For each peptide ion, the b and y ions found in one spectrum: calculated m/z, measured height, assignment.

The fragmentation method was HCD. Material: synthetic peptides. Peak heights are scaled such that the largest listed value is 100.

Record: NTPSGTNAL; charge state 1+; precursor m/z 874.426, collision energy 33
760.384; 4 "y8"
743.332; 4 "b8"
672.295; 2 "b7"
659.336; 100 "y7"
562.283; 3 "y6"
558.252; 3 "b6"
475.251; 3 "y5"
457.204; 26 "b5"
418.230; 3 "y4"
317.182; 4 "y3"
313.151; 3 "b3"
216.098; 17 "b2"
203.139; 2 "y2"

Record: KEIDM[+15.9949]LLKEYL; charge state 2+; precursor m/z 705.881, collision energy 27
1282.660; 14 "y10"
1153.617; 10 "y9"
1116.597; 21 "b9"
1040.533; 6 "y8"
987.554; 27 "b8"
925.506; 13 "y7"
859.459; 49 "b7"
778.471; 3 "y6"
746.375; 15 "b6"
665.387; 14 "y5"
640.334; 100 "b10 2+"
558.802; 58 "b9 2+"
552.303; 21 "y4"
486.256; 18 "b4"
424.208; 7 "y3"
371.229; 10 "b3"
295.165; 41 "y2"
258.145; 7 "b2"
132.102; 8 "y1"

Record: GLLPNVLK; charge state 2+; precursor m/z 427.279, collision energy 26
683.445; 35 "y6"
570.361; 100 "y5"
473.308; 3 "y4"
359.265; 2 "y3"
342.226; 20 "y6 2+"
285.684; 8 "y5 2+"
284.197; 8 "b3"
260.197; 2 "y2"
171.113; 25 "b2"
147.113; 2 "y1"

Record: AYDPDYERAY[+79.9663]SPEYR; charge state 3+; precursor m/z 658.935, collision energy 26
952.380; 4 "y14 2+"
870.849; 64 "y13 2+"
813.335; 100 "y12 2+"
764.809; 9 "y11 2+"
707.295; 8 "y10 2+"
651.310; 1 "y5"
625.764; 1 "y9 2+"
561.242; 1 "y8 2+"
350.135; 11 "b3"
338.182; 4 "y2"
235.108; 12 "b2"
175.119; 1 "y1"

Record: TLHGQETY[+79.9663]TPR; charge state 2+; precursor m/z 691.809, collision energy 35
1168.478; 10 "y9"
1031.419; 100 "y8"
974.398; 2 "y7"
846.339; 7 "y6"
717.297; 18 "y5"
616.249; 5 "y4"
584.743; 82 "y9 2+"
537.278; 3 "b5"
409.219; 5 "b4"
373.219; 6 "y3"
352.198; 30 "b3"
272.172; 13 "y2"
175.119; 7 "y1"

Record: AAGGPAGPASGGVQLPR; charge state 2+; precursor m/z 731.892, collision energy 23
1206.659; 8 "y13"
1191.612; 18 "b15"
1109.606; 6 "y12"
1078.528; 7 "b14"
1038.569; 56 "y11"
981.548; 100 "y10"
950.469; 6 "b13"
884.495; 5 "y9"
813.458; 23 "y8"
794.379; 2 "b11"
737.358; 11 "b10"
726.426; 26 "y7"
696.373; 6 "y16 2+"
669.404; 5 "y6"
660.855; 55 "y15 2+"
650.326; 12 "b9"
632.344; 31 "y14 2+"
612.383; 2 "y5"
603.833; 81 "y13 2+"
579.289; 2 "b8"
519.788; 5 "y11 2+"
513.314; 11 "y4"
491.277; 3 "y10 2+"
482.236; 55 "b7"
425.214; 31 "b6"
385.256; 10 "y3"
354.177; 8 "b5"
272.172; 36 "y2"
257.124; 7 "b4"

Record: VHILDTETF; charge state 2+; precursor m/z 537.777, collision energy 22
909.468; 87 "b8"
808.420; 100 "b7"
679.377; 13 "b6"
612.251; 1 "y5"
578.330; 13 "b5"
497.224; 2 "y4"
463.303; 8 "b4"
455.237; 27 "b8 2+"
404.714; 7 "b7 2+"
396.177; 2 "y3"
350.219; 9 "b3"
267.134; 79 "y2"
237.135; 10 "b2"
166.086; 93 "y1"

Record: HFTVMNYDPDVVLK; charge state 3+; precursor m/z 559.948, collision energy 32
1062.547; 4 "y9"
1008.424; 4 "b8"
948.504; 8 "y8"
893.397; 3 "b7"
785.440; 22 "y7"
730.334; 44 "b6"
670.413; 100 "y6"
616.291; 26 "b5"
573.361; 9 "y5"
485.251; 48 "b4"
458.334; 12 "y4"
447.202; 2 "b7 2+"
393.224; 2 "y7 2+"
386.182; 12 "b3"
365.671; 1 "b6 2+"
359.265; 10 "y3"
335.710; 31 "y6 2+"
308.649; 2 "b5 2+"
285.135; 27 "b2"
260.197; 9 "y2"
147.113; 7 "y1"

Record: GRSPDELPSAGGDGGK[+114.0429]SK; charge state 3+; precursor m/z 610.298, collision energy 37
1074.517; 13 "y11"
1067.512; 1 "b11"
1010.490; 2 "b10"
977.465; 26 "y10"
939.453; 6 "b9"
890.433; 20 "y9"
819.396; 36 "y8"
762.374; 16 "y7"
755.368; 64 "b7"
705.353; 10 "y6"
642.284; 100 "b6"
590.326; 27 "y5"
537.762; 11 "y11 2+"
533.304; 7 "y4"
513.242; 28 "b5"
476.283; 8 "y3"
426.714; 3 "b8 2+"
378.188; 4 "b7 2+"
353.180; 1 "y6 2+"
321.646; 2 "b6 2+"
301.162; 3 "b3"
234.145; 4 "y2"
214.130; 2 "b2"
147.113; 2 "y1"

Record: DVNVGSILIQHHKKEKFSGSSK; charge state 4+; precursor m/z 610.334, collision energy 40
1399.744; 11 "y12"
1262.685; 29 "y11"
1125.626; 31 "y10"
1006.058; 41 "y18 2+"
997.531; 48 "y9"
977.547; 11 "y17 2+"
934.031; 15 "y16 2+"
877.489; 90 "y15 2+"
869.436; 38 "y8"
820.947; 78 "y14 2+"
764.405; 27 "y13 2+"
740.394; 31 "y7"
700.376; 49 "y12 2+"
671.041; 14 "y18 3+"
652.034; 8 "y17 3+"
631.846; 33 "y11 2+"
623.023; 7 "y16 3+"
612.299; 52 "y6"
585.328; 11 "y15 3+"
563.317; 11 "y10 2+"
547.634; 8 "y14 3+"
499.269; 10 "y9 2+"
465.230; 53 "y5"
428.214; 6 "b4"
378.198; 30 "y4"
329.146; 94 "b3"
321.177; 16 "y3"
234.145; 29 "y2"
215.103; 100 "b2"
147.113; 35 "y1"

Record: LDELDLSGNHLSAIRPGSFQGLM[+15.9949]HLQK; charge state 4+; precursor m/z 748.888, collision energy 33
1365.664; 2 "b13"
1358.688; 4 "y12"
1261.636; 5 "y11"
1147.595; 9 "y21 2+"
1117.582; 4 "y9"
1104.556; 9 "b21 2+"
1104.079; 5 "y20 2+"
1094.511; 4 "b10"
1076.045; 2 "b20 2+"
1075.568; 5 "y19 2+"
1018.547; 6 "y18 2+"
960.487; 7 "y26 3+"
950.017; 11 "y17 2+"
938.482; 4 "b18 2+"
922.145; 6 "y25 3+"
893.475; 22 "y16 2+"
879.131; 6 "y24 3+"
841.436; 20 "y23 3+"
814.440; 11 "y14 2+"
803.094; 11 "y22 3+"
765.399; 15 "y21 3+"
739.878; 4 "b14 2+"
736.388; 2 "y20 3+"
699.356; 4 "b6"
679.367; 6 "y18 3+"
675.013; 2 "b19 3+"
672.350; 5 "y5"
631.322; 2 "y11 2+"
604.301; 2 "b11 2+"
586.272; 9 "b5"
525.314; 11 "y4"
471.245; 7 "b4"
388.255; 15 "y3"
358.161; 59 "b3"
275.171; 21 "y2"
229.118; 100 "b2"
147.113; 15 "y1"